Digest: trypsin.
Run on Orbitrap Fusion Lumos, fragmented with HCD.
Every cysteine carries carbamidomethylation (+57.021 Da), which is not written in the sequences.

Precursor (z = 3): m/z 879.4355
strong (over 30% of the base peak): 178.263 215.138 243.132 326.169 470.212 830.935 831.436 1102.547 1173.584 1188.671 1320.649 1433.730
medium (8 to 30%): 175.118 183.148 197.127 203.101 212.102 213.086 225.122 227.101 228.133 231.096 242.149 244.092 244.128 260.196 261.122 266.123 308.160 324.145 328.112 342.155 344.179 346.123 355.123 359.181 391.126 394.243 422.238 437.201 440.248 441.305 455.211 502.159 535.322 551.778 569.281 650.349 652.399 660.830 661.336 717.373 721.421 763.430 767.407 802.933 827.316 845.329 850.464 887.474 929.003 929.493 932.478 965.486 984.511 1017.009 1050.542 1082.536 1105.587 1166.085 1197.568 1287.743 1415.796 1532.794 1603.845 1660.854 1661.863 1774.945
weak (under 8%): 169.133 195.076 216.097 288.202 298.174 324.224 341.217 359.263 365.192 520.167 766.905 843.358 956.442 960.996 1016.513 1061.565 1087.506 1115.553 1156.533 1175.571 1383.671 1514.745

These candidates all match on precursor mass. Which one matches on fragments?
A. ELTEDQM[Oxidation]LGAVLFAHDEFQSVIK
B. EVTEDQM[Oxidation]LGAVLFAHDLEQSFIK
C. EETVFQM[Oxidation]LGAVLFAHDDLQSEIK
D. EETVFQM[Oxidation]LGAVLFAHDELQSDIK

A; ELTEDQM[Oxidation]LGAVLFAHDEFQSVIK. Ion matches (b and y): 23 for A, 1 for B, 1 for C and 1 for D.

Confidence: 99%
Annotated peaks:
215.138  a2
225.122  b2-H2O
228.133  internal GAV
242.149  internal LGA
243.132  b2
260.196  y2
326.169  b3-H2O
328.112  internal TED-H2O
341.217  internal LGAV
344.179  b3
346.123  internal TED
359.263  y3
391.126  internal DQM[Oxidation]
455.211  b4-H2O
520.167  internal EDQM[Oxidation]
551.778  y9^2
660.830  y11^2
661.336  y11^2 13C
717.373  y12^2
721.421  y6
766.905  y13^2
767.407  y13^2 13C
830.935  y15^2
831.436  y15^2 13C
845.329  b7-H2O
850.464  y7
887.474  y16^2
960.996  y17^2
965.486  y8
1016.513  y18-NH3^2
1017.009  y18-NH3^2 13C
1050.542  y19-CH4SO^2
1082.536  y19^2
1102.547  y9
1173.584  y10
1197.568  y21^2
1320.649  y11
1433.730  y12
1532.794  y13
1603.845  y14
1660.854  y15
1661.863  y15 13C